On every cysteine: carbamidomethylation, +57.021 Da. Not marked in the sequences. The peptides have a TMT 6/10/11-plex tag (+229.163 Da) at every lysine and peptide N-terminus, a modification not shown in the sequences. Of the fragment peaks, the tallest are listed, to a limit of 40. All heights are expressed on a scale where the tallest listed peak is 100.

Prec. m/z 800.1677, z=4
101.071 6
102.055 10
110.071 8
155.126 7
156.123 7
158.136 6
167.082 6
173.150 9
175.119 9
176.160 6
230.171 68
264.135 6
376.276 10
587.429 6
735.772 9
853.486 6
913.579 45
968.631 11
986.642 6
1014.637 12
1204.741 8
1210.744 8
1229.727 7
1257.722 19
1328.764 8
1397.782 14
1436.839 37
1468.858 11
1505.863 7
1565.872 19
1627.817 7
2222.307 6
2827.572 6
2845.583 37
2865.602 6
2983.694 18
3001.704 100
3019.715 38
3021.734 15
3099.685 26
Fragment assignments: 230.171: tag ion, 1436.839: y9, 1257.722: b9, 1397.782: b11-H3PO4, 1014.637: b6, 102.055: immonium E, 376.276: y1, 1210.744: y7, 1328.764: b10, 1229.727: a9, 1505.863: y10-H3PO4, 587.429: b1, 853.486: y6, 986.642: a6
Possible identities:
#1 KLGAGEGGEAS[Phospho]VS[Phospho]PEKTSTTSK | probable, 90%
Modifications: phosphorylation on S11 and phosphorylation on S13 | Error: -0.8 ppm | Explained intensity: 34% | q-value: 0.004 | From protein: Treacle protein (TCOF1, Q13428) | Residues: 1366-1387 | Taxon: Homo sapiens | Measured neutral mass: 3196.642 Da

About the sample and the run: Source species: Homo sapiens. Conditions of this sample: strain: iPSC line with NKX2-1 GFP and SFTPC tdTomato reporters; material: iPSC-derived alveolar epithelial type 2 cells; genotype: doxycycline-inducible KRAS G12D in AAVS1; extract: phosphopeptide enrichment; tmt mix: doxycycline vs vehicle. The peptides come from proteins digested with trypsin. Instrument = Q Exactive HF-X. Fragments with a clear isotope pattern were recalculated as singly charged ions.